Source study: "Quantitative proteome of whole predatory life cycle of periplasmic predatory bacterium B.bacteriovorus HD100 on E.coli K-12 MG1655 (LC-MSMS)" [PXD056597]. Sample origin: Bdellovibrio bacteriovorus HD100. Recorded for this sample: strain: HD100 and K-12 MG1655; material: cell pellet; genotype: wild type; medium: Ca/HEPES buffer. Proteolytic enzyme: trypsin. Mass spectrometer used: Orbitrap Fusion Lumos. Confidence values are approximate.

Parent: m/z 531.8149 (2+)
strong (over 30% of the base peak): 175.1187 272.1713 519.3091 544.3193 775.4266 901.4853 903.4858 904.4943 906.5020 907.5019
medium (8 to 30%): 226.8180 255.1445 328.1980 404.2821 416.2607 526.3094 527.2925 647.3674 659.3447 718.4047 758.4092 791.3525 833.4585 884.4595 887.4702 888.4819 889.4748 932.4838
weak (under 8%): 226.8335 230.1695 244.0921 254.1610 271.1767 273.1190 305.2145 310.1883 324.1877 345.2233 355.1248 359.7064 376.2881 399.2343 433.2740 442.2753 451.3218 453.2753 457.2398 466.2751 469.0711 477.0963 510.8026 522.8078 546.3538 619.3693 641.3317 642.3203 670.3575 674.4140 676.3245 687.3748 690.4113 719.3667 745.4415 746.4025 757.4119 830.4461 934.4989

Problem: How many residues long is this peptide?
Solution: 7 residues in total.

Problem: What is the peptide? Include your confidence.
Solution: [+304.2071]-VDQAGLR
ID confidence: 0.99

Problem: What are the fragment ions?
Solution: {"175.12": "y1", "271.18": "y2-NH3", "305.21": "cleaved tag", "328.20": "y3-NH3", "345.22": "y3", "376.29": "a1", "399.23": "y4-NH3", "404.28": "b1", "416.26": "y4", "519.31": "b2", "522.81": "precursor-H2O^2", "527.29": "y5-NH3", "544.32": "y5", "619.37": "a3", "641.33": "y6-H2O", "642.32": "y6-NH3", "647.37": "b3", "659.34": "y6", "690.41": "a4", "718.40": "b4", "757.41": "b5-H2O", "775.43": "b5"}

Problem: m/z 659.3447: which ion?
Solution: The ion y6 gives the peak at m/z 659.3447; it corresponds to the last 6 residues (DQAGLR), charge 1+.

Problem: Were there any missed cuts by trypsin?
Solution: Zero missed sites.

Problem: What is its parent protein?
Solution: FecR protein domain-containing protein (Bd3031, Q6MIW4), residues 139 to 145.